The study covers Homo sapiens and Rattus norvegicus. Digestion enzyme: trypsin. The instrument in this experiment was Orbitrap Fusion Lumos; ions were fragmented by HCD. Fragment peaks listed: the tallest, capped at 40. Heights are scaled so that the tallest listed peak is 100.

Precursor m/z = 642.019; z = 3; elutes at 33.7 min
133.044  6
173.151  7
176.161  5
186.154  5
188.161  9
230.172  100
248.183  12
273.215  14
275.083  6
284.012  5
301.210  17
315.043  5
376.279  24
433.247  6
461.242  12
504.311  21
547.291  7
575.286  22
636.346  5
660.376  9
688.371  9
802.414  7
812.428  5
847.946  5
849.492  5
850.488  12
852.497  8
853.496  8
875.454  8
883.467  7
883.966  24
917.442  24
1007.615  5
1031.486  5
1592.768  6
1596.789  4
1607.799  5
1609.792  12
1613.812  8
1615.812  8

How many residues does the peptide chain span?
10 residues.

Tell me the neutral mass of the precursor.
Neutral mass = 3 × (m/z − 1.00728) = 1923.035 Da.

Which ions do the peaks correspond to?
- 376.279: y1 +K[TMT6plex]
- 1007.615: y4 +NC[Carbamidomethyl]K[TMT6plex]
- 504.311: y4²⁺
- 812.428: y9²⁺
- 301.210: b1 +[TMT6plex]-A
- 461.242: b2 +C[Carbamidomethyl]
- 575.286: b3 +N
- 688.371: b4 +L
- 802.414: b5 +N
- 917.442: b6 +D
- 1031.486: b7 +N
- 273.215: a1
- 433.247: a2
- 547.291: a3
- 660.376: a4
- 636.346: precursor-NH3³⁺
- 133.044: Imm-C(cam)
- 230.172: intact tag

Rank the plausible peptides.
[TMT6plex]-AC[Carbamidomethyl]NLNDNC[Carbamidomethyl]K[TMT6plex]K[TMT6plex]
Reliability: 99%

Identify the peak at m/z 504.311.
mz=504.311; ion=y4²⁺; description=the last 4 residues (NCKK), charge 2+